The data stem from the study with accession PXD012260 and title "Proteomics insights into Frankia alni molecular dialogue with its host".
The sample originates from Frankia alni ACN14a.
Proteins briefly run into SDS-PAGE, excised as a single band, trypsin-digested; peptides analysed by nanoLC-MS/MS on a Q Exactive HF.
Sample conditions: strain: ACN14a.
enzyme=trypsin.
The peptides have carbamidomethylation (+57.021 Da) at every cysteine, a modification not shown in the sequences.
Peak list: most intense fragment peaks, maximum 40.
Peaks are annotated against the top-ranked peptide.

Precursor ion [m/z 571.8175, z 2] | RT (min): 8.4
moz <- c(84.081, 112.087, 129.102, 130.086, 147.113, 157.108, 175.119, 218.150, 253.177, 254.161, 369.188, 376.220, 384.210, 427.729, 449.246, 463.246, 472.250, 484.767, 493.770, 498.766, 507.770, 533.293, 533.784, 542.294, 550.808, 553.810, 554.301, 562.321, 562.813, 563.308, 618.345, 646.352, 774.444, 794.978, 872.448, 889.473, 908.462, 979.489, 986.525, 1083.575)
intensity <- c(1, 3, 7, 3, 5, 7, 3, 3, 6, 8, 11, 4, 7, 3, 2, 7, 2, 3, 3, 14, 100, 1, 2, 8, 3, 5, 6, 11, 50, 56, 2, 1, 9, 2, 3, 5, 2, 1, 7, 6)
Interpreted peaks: Imm-K-NH3 (84.081), Imm-R-NH3 (112.087), y1-H2O (129.102), y1-NH3 (130.086), y1 (147.113), y2 (218.150), b2 (254.161), b3 (369.188), y4 (376.220), b6++ (384.210), b7++ (427.729), b8++ (463.246), y9-H2O++ (484.767), y9++ (493.770), b9++ (498.766), precursor-H2O++ (562.813), precursor-NH3++ (563.308), y6 (618.345), y7 (774.444), y8-NH3 (872.448), y8 (889.473), b8-NH3 (908.462), b9-NH3 (979.489), y9 (986.525)
Match: RPDRLESAAK, confident, 99%
Mods: none
Theoretical neutral mass: 1141.6204 Da
Intensity explained: 57%
Bond coverage: 8 of 9
Protein: 3-oxacyl-ACP reductase (FRAAL0883, Q0RSB4)
Taxon: Frankia alni
Observed mass: 1141.620 Da